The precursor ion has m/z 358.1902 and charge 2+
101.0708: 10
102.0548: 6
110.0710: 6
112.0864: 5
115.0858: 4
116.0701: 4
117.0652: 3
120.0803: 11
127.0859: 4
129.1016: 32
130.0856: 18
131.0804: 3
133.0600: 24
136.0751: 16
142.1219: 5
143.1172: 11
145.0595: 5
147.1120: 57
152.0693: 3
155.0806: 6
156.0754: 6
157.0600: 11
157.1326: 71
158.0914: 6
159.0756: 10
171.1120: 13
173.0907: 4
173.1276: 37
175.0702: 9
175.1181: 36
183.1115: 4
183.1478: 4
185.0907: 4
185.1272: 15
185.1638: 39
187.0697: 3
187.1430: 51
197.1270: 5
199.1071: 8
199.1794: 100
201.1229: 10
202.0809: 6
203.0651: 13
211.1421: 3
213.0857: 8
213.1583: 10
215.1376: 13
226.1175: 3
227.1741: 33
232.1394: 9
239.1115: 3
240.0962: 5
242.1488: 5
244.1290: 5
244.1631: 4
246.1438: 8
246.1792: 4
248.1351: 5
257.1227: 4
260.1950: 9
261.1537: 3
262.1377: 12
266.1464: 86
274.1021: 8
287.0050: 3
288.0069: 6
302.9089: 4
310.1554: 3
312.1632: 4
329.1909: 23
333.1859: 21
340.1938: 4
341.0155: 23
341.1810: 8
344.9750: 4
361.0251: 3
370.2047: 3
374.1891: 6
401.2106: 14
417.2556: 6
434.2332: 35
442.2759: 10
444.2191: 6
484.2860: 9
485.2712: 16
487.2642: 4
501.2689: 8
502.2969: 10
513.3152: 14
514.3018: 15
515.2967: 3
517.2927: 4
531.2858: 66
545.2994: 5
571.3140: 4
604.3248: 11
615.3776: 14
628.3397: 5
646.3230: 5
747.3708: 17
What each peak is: 175.1181 y1, 329.1909 y3, 442.2759 y4, 513.3152 y5, 628.3397 y6, 203.0651 b2, 274.1021 b3, 158.0914 y1-NH3, 312.1632 y3-NH3, 175.0702 a2, 112.0864 immonium R-NH3
Call: SDAIGPR [0.90]
Formula: C29H50N10O11
Calculated monoisotopic mass: 714.3661 Da
Share of listed intensity explained: 10%
Cleavages seen: 5 of 6
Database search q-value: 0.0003
Species: Homo sapiens

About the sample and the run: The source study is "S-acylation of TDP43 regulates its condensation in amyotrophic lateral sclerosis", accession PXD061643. Organism of origin: Homo sapiens. Conditions of this sample: strain: SH-SY5Y; material: cells; genotype: TurboID-TDP43 wild type; extract: streptavidin pull-down. Proteolysis: trypsin. Fragment spectra were generated by HCD and measured on Q Exactive.